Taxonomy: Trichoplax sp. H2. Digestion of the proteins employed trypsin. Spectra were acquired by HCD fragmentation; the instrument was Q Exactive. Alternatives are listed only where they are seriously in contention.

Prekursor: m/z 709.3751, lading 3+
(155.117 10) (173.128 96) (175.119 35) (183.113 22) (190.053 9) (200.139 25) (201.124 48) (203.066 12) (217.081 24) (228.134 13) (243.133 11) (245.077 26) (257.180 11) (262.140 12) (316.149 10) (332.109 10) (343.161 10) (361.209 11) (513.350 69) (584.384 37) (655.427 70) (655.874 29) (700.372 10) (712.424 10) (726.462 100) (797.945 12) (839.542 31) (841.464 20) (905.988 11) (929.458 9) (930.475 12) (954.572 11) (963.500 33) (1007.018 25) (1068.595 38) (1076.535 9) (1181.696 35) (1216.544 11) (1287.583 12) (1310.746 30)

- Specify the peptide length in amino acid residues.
  20 residues in total.

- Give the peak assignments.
  175.119,y1 +R
513.350,y4 +PLK
257.180,y4(2+)
584.384,y5 +A
655.427,y6 +A
726.462,y7 +A
839.542,y8 +I
954.572,y9 +D
1068.595,y10 +N
1181.696,y11 +I
1310.746,y12 +E
655.874,y12(2+)
712.424,y13(2+) +I
797.945,y15(2+) +GN
841.464,y16(2+) +S
905.988,y17(2+) +Q(deam)
963.500,y18(2+) +D
1007.018,y19(2+) +S
201.124,b2 +LS
316.149,b3 +D
1287.583,b12
200.139,y3-NH3(2+)
183.113,b2-H2O
173.128,a2
203.066,internal SD
217.081,internal Q(deam)S
228.134,internal NI
243.133,internal IE
245.077,internal DQ(deam)
332.109,internal SDQ(deam)
343.161,internal IND

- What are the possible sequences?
    LSDQ(deam)SGNIEINDIAAAPLKR (98%)

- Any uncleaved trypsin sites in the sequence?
  missed=1; after K19.